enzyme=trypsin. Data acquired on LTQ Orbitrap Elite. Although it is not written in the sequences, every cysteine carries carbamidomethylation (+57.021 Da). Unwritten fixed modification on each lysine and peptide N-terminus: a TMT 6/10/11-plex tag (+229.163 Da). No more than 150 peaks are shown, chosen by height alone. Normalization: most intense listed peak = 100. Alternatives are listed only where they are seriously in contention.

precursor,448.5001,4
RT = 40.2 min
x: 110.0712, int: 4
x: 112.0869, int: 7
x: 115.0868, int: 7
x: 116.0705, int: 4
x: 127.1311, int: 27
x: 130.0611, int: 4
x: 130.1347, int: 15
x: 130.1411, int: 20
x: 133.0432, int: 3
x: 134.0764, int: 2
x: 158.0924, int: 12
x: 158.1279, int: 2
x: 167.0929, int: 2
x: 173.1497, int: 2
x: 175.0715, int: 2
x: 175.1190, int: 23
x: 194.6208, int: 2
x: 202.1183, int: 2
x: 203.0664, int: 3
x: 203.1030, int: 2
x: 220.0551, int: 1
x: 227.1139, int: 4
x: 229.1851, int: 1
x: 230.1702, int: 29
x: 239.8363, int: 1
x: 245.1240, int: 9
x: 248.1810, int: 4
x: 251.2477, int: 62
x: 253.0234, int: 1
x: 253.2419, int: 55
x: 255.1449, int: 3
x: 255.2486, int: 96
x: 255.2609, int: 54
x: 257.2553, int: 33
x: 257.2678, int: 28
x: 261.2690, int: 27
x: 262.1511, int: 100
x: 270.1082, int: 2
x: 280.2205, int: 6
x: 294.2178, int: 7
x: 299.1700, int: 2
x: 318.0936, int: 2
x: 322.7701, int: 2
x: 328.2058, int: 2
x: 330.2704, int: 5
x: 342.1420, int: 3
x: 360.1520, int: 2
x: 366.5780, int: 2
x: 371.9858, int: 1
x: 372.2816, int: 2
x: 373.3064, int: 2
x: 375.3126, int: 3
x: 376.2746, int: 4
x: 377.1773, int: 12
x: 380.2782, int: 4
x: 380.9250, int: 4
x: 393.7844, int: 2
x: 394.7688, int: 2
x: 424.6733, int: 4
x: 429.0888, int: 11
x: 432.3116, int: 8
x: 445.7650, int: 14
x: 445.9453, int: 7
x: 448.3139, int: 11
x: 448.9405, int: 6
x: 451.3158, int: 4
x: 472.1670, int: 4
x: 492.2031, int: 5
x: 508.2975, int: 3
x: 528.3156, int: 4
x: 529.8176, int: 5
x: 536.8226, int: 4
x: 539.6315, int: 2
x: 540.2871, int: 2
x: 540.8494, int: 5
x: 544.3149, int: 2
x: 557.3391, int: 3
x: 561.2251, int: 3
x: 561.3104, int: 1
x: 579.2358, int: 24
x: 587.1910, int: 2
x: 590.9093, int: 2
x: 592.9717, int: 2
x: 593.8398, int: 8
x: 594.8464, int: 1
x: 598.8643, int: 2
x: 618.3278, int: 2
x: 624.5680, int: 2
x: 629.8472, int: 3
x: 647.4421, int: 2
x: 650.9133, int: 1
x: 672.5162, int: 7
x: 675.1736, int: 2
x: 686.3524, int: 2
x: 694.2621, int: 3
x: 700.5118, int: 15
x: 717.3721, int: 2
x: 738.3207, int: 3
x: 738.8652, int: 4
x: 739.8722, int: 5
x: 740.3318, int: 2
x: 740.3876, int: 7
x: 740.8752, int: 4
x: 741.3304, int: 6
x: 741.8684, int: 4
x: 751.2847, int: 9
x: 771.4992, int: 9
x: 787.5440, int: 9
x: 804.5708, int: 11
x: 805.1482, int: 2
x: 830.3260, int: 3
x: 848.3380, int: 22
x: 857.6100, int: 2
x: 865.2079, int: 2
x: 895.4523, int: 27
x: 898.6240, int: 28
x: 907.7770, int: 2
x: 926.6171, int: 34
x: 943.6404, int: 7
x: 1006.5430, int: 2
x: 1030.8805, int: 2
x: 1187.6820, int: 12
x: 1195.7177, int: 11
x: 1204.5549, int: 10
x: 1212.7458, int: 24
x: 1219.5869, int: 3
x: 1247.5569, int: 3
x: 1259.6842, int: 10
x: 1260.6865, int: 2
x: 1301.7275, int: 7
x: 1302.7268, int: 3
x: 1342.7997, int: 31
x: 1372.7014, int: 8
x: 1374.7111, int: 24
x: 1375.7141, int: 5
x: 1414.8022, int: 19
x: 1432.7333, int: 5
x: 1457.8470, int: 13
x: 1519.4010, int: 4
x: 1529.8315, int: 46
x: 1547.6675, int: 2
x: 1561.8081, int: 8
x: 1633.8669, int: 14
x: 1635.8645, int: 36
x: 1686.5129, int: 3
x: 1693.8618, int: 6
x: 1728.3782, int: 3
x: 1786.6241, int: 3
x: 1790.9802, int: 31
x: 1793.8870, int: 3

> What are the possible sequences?
  KISRPGDSDDSR | 99%

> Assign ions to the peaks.
- 262.1511: y2
- 1529.8315: b10
- 926.6171: b4-NH3
- 1790.9802: p
- 230.1702: whole tag
- 127.1311: reporter ion
- 579.2358: y5
- 1212.7458: b7
- 175.1190: y1
- 848.3380: y8
- 130.1411: reporter ion
- 1414.8022: b9
- 700.5118: b2
- 130.1347: reporter ion
- 158.0924: y1-NH3
- 377.1773: y3
- 1195.7177: b7-NH3
- 1204.5549: y11
- 245.1240: y2-NH3
- 751.2847: y7
- 787.5440: b3
- 672.5162: a2
- 294.2178: b1^2
- 112.0869: Imm-R-NH3
- 943.6404: b4
- 540.8494: b6-NH3^2
- 492.2031: y4
- 424.6733: y8^2
- 472.1670: int(PGDSD)
- 561.2251: y5-H2O
- 694.2621: y6
- 830.3260: y8-H2O
- 318.0936: int(DSD)
- 270.1082: int(PGD)
- 360.1520: y3-NH3
- 539.6315: b11^3
- 366.5780: b6^3
- 587.1910: int(PGDSDD)